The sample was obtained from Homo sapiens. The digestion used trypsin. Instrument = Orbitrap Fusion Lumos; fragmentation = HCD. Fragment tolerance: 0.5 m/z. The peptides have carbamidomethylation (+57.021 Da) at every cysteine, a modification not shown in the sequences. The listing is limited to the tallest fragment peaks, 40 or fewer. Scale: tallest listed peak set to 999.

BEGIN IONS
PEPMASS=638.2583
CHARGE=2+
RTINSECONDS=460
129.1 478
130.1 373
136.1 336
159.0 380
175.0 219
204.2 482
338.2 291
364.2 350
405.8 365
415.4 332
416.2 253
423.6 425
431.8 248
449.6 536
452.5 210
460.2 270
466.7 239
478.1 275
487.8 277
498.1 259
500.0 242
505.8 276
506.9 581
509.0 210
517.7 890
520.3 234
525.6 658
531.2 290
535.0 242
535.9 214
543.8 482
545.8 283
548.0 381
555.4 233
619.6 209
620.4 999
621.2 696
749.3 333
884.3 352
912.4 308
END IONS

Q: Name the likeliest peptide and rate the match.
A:
1. RSDTCEYCGK	99%

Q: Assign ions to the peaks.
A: 620.4 = b5, 204.2 = y2, 129.1 = a1, 364.2 = y3, 136.1 = imm Y, 749.3 = b6, 912.4 = b7, 460.2 = b4